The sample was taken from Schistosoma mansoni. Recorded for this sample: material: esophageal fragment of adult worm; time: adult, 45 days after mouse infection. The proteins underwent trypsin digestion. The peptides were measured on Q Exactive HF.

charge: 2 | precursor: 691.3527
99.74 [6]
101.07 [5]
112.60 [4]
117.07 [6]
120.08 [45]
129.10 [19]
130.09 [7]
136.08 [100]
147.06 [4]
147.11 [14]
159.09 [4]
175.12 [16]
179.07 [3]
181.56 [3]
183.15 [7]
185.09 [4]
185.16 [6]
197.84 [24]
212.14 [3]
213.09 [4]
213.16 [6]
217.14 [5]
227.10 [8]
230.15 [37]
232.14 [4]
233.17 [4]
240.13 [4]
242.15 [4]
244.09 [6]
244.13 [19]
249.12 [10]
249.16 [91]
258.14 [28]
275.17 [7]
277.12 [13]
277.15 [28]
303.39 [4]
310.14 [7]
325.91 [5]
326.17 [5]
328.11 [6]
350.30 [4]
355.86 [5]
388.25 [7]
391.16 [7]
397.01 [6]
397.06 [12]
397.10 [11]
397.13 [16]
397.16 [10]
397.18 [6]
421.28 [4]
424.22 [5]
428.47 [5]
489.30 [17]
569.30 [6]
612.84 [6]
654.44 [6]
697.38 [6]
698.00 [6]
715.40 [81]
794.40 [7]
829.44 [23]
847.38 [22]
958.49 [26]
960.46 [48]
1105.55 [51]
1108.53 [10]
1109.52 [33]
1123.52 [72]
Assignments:
101.07: imm(Q)
120.08: imm(F)
129.10: y1-H2O
130.09: y1-NH3
136.08: imm(Y)
147.11: y1
227.10: internal-PE
242.15: internal-LQ
244.09: internal-EN
249.12: internal-FE-CO
249.16: a2
258.14: y2-NH3
275.17: y2
277.12: internal-FE
277.15: b2
388.25: y3
391.16: internal-FEN
424.22: b3
489.30: y4
569.30: internal-PETLQ
697.38: y6-H2O
715.40: y6
829.44: y7
958.49: y8
1105.55: y9
Sequence: YLFENPETLQK
Confidence in the match: very high, 99%
Elemental formula: C64H96N14O20 | Calculated mass: 1380.6925 Da | Precursor mass error: -1.2 ppm | Explained intensity: 56% | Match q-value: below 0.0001 | From protein: Exportin-2 (A0A3Q0KLC3) | Location: 339-349 | Species: Schistosoma mansoni | Neutral mass: 1380.691 Da | Order not shown by the fragments: Y1-L2, P6-E7